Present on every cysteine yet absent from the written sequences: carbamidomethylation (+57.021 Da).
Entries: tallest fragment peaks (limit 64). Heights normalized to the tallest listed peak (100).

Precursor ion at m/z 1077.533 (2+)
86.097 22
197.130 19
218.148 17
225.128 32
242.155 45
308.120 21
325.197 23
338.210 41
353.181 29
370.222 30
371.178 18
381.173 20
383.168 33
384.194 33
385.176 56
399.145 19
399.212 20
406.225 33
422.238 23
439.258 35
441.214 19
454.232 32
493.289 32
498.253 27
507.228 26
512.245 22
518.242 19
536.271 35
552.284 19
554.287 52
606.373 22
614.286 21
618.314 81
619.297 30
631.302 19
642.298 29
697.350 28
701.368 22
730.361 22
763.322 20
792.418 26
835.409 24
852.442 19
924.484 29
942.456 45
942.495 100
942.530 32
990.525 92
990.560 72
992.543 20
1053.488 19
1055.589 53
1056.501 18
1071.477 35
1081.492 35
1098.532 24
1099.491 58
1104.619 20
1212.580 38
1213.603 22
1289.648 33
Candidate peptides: {"[-17.0265]-QLLTDFCTHLPNLPDSTAK": "confident, 99%"}
Bonds covered: 8 of 18 | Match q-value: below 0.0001 | Protein's organism: Homo sapiens | Observed mass: 2153.051 Da
Annotation:
86.097: imm L/I
197.130: a2
218.148: y2
225.128: b2
338.210: b3
399.145: int. CTH
439.258: b4
536.271: b5-H2O
554.287: b5
618.314: y6
924.484: y9-H2O
942.495: y9
1055.589: y10
1081.492: b9-H2O
1099.491: b9
1212.580: b10

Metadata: The sample comes from Homo sapiens. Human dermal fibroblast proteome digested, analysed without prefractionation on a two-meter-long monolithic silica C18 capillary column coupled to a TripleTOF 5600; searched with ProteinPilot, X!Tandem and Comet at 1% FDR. The digesting enzyme was trypsin. The instrument used was TripleTOF 5600.